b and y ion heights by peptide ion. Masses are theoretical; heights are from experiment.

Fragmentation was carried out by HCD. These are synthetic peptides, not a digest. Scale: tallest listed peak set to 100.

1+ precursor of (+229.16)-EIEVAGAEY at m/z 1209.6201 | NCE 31
359.213 = 30 "b1"
472.297 = 24 "b2"
601.339 = 100 "b3"
700.408 = 70 "b4"
771.445 = 51 "b5"
828.466 = 43 "b6"
899.504 = 33 "b7"
1028.546 = 29 "b8"

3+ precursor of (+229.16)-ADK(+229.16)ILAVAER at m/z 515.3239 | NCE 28
175.119 = 99 "y1"
301.207 = 7 "b1"
387.250 = 15 "b3++"
416.234 = 51 "b2"
443.792 = 21 "b4++"
474.267 = 6 "y4"
500.334 = 40 "b5++"
535.852 = 59 "b6++"
545.304 = 7 "y5"
564.869 = 57 "y8++"
585.387 = 57 "b7++"
620.905 = 50 "b8++"
622.382 = 9 "y9++"
658.388 = 28 "y6"
685.426 = 100 "b9++"

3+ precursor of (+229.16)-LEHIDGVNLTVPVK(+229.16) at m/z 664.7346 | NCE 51
286.702 = 1 "y3++"
305.182 = 36 "b3++"
343.254 = 23 "b1"
361.724 = 4 "b4++"
376.276 = 47 "y1"
419.237 = 32 "b5++"
447.748 = 26 "b6++"
472.297 = 100 "b2"
475.344 = 21 "y2"
554.303 = 1 "b8++"
572.397 = 35 "y3"
609.356 = 79 "b3"
671.465 = 3 "y4"
722.440 = 5 "b4"
837.467 = 9 "b5"
894.488 = 6 "b6"

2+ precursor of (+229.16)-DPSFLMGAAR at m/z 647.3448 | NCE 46
175.119 = 94 "y1"
246.156 = 12 "y2"
317.193 = 6 "y3"
345.197 = 100 "b1"
374.215 = 14 "y4"
442.250 = 7 "b2"
505.255 = 13 "y5"
529.282 = 35 "b3"
618.339 = 6 "y6"
676.350 = 53 "b4"
765.408 = 7 "y7"
789.434 = 28 "b5"
852.440 = 8 "y8"
920.475 = 5 "b6"
949.492 = 80 "y9"
977.496 = 6 "b7"

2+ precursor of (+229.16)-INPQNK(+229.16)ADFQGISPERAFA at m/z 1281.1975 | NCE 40
343.254 = 80 "b1"
457.297 = 85 "b2"
464.262 = 38 "y4"
682.409 = 14 "b4"
690.357 = 26 "y6"
777.389 = 21 "y7"
796.451 = 16 "b5"
836.465 = 12 "b11++"
883.475 = 22 "y14++"
947.495 = 15 "y9"
1053.052 = 9 "y17++"
1075.553 = 8 "y10"
1222.621 = 100 "y11"
1337.648 = 12 "y12"
1339.773 = 13 "b8"
1408.686 = 13 "y13"

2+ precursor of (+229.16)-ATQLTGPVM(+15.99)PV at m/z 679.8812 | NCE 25
215.139 = 100 "y2"
301.207 = 1 "b1"
362.174 = 19 "y3"
530.314 = 3 "b3"
558.296 = 3 "y5"
615.317 = 4 "y6"
643.398 = 11 "b4"
716.365 = 1 "y7"
744.445 = 21 "b5"
801.467 = 26 "b6"
997.588 = 17 "b8"
1144.623 = 50 "b9"

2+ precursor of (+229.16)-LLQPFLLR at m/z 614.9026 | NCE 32
175.119 = 84 "y1"
288.203 = 5 "y2"
343.254 = 54 "b1"
456.338 = 36 "b2"
548.355 = 2 "y4"
584.397 = 100 "b3"
645.408 = 48 "y5"
681.450 = 2 "b4"
773.467 = 27 "y6"
828.518 = 41 "b5"
886.551 = 62 "y7"
941.602 = 48 "b6"
1054.686 = 30 "b7"

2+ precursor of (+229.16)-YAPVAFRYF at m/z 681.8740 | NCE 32
166.086 = 6 "y1"
329.150 = 22 "y2"
393.234 = 76 "b1"
464.271 = 92 "b2"
485.251 = 7 "y3"
517.803 = 100 "b7++"
561.323 = 7 "b3"
599.335 = 20 "b8++"
660.392 = 59 "b4"
703.356 = 9 "y5"
731.429 = 76 "b5"
802.425 = 5 "y6"
878.497 = 24 "b6"
899.477 = 99 "y7"
970.515 = 66 "y8"

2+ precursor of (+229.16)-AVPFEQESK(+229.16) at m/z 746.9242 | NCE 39
301.207 = 100 "b1"
376.276 = 14 "y1"
400.276 = 77 "b2"
463.308 = 23 "y2"
497.328 = 2 "b3"
547.290 = 5 "y7++"
592.350 = 11 "y3"
596.824 = 1 "y8++"
644.397 = 4 "b4"
720.409 = 14 "y4"
773.440 = 6 "b5"
849.452 = 10 "y5"
901.498 = 3 "b6"
996.520 = 6 "y6"
1030.541 = 4 "b7"
1093.573 = 56 "y7"
1117.573 = 1 "b8"
1192.641 = 5 "y8"

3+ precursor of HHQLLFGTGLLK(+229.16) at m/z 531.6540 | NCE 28
245.184 = 7 "y2++"
258.638 = 4 "b4++"
275.125 = 7 "b2"
301.726 = 3 "y3++"
315.180 = 5 "b5++"
376.276 = 100 "y1"
388.714 = 5 "b6++"
403.184 = 4 "b3"
417.224 = 8 "b7++"
467.748 = 7 "b8++"
489.360 = 100 "y2"
496.259 = 21 "b9++"
516.268 = 15 "b4"
552.801 = 5 "b10++"
602.444 = 13 "y3"
629.352 = 24 "b5"
659.465 = 22 "y4"
760.513 = 5 "y5"
776.420 = 11 "b6"
817.534 = 8 "y6"
833.442 = 7 "b7"
934.489 = 2 "b8"
991.511 = 15 "b9"
1104.595 = 5 "b10"

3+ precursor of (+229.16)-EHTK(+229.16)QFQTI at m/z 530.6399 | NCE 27
132.102 = 11 "y1"
233.150 = 54 "y2"
248.639 = 6 "b2++"
361.208 = 11 "y3"
477.792 = 43 "b4++"
541.822 = 65 "b5++"
615.356 = 87 "b6++"
616.353 = 9 "y8++"
679.385 = 100 "b7++"
729.909 = 15 "b8++"